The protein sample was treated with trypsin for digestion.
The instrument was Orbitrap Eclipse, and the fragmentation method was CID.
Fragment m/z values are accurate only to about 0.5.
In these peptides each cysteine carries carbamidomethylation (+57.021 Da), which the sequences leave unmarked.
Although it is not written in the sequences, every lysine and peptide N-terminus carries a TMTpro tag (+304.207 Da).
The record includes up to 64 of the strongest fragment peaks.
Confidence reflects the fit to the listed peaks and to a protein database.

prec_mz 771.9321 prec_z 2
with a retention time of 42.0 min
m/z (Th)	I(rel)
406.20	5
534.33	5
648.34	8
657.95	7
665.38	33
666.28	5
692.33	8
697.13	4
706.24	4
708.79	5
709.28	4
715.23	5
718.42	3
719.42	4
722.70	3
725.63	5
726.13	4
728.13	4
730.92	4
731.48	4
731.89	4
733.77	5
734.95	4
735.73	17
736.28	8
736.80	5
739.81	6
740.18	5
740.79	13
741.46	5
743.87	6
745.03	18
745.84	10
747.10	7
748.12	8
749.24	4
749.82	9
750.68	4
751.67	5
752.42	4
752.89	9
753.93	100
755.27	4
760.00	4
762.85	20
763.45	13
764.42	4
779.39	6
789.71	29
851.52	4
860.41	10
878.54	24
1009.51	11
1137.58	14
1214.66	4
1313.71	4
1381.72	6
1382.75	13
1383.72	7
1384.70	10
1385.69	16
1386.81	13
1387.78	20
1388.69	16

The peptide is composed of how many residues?
13 residues in total.

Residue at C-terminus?
Arginine, i.e. R.

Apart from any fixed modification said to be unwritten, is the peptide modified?
No, none.

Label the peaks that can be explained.
665.38: y7
851.52: y9 +SV
1009.51: y11 +GT
1137.58: y12 +Q
406.20: b1 +T
534.33: b2 +Q
692.33: b4 +GT
779.39: b5 +S
878.54: b6 +V
1214.66: b10
648.34: y7-NH3
860.41: b6-H2O
762.85: p-H2O++
666.28: y7 13C

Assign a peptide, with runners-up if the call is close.
TQGTSVPPAAGPR - 99%

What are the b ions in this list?
b1, b2, b4, b5, b6 and b10.

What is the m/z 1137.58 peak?
Peak at m/z 1137.58, assigned y12: the last 12 residues (QGTSVPPAAGPR), charge 1+.

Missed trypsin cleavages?
No.